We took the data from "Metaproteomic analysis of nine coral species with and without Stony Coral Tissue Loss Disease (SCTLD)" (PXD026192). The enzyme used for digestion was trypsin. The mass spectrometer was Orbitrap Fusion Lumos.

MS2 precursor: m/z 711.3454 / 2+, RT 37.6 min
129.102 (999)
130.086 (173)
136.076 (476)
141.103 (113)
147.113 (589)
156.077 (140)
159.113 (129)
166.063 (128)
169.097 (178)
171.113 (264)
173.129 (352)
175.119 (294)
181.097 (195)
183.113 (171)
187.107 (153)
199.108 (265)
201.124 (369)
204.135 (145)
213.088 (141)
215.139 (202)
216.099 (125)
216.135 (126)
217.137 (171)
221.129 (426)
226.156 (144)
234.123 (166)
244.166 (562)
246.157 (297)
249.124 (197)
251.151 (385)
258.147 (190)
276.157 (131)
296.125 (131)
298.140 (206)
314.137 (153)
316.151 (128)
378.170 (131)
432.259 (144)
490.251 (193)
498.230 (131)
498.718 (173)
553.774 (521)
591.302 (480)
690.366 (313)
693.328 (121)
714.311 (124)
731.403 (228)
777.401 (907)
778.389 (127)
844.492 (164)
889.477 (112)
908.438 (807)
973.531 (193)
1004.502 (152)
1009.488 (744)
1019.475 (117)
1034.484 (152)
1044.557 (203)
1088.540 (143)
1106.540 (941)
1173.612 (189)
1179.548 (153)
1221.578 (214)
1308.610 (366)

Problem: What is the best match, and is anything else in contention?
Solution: ISDPTMSVTN[+0.9840]VEK
Estimated probability: 95%
Runners-up: none in contention

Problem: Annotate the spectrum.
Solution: [(129.102, "y1-H2O"), (130.086, "y1-NH3"), (147.113, "y1"), (159.113, "int. SV-CO"), (169.097, "int. SV-H2O"), (171.113, "int. PT-CO"), (173.129, "a2"), (181.097, "int. PT-H2O"), (183.113, "b2-H2O"), (187.107, "int. SV"), (199.108, "int. PT"), (201.124, "b2"), (213.088, "int. DP"), (258.147, "y2-H2O"), (276.157, "y2"), (296.125, "int. DPT-H2O"), (298.140, "b3-H2O"), (314.137, "int. DPT"), (316.151, "b3"), (490.251, "y4"), (553.774, "y10^2"), (591.302, "y5"), (690.366, "y6"), (714.311, "b7-H2O"), (777.401, "y7"), (908.438, "y8"), (1009.488, "y9"), (1088.540, "y10-H2O"), (1106.540, "y10"), (1221.578, "y11"), (1308.610, "y12")]

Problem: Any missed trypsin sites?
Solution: Zero.

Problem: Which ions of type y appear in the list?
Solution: y1, y2, y4, y5, y6, y7, y8, y9, y10, y11 and y12.